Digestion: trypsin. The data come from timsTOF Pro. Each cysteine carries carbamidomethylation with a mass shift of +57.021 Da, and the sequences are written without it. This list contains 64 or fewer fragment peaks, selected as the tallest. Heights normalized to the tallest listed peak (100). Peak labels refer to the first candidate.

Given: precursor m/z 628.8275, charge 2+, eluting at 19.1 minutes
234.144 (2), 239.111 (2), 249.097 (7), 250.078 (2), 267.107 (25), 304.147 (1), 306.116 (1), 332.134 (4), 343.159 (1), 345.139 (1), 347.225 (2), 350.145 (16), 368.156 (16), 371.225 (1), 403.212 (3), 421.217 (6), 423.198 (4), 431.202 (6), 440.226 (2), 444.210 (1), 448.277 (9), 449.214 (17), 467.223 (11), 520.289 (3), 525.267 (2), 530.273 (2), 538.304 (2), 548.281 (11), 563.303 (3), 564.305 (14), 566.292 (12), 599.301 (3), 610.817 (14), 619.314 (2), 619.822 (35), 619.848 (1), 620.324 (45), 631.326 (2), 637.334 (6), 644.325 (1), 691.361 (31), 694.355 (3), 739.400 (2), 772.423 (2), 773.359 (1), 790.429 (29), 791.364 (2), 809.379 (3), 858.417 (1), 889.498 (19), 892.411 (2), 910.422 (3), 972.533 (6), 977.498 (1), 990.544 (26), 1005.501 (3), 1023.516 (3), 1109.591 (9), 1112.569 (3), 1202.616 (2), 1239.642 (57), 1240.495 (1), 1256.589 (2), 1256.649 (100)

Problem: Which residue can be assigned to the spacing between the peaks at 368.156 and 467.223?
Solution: Measured gap 99.067 versus residue mass 99.068: a match to valine (V).

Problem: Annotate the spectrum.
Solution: [(234.144, "y2"), (347.225, "y3"), (448.277, "y4"), (563.303, "y5"), (620.324, "y6"), (691.361, "y7"), (790.429, "y8"), (889.498, "y9"), (990.544, "y10"), (564.305, "y11++"), (267.107, "b2"), (368.156, "b3"), (467.223, "b4"), (566.292, "b5"), (637.334, "b6"), (694.355, "b7"), (809.379, "b8"), (910.422, "b9"), (1023.516, "b10"), (772.423, "y8-H2O"), (972.533, "y10-H2O"), (1109.591, "y11-H2O"), (249.097, "b2-H2O"), (350.145, "b3-H2O"), (449.214, "b4-H2O"), (548.281, "b5-H2O"), (619.314, "b6-H2O"), (791.364, "b8-H2O"), (892.411, "b9-H2O"), (1005.501, "b10-H2O"), (239.111, "a2"), (619.822, "prec-H2O++"), (1256.649, "prec"), (343.159, "int(VAGD)"), (345.139, "int(AGDT)")]

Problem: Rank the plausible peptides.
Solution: {"EHTVVAGDTLSK": "99%"}

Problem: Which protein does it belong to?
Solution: Potassium binding protein Kbp (CCNA_02779, A0A0H3C9Z0), residues 397 to 408.

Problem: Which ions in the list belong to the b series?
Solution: b2, b3, b4, b5, b6, b7, b8, b9 and b10.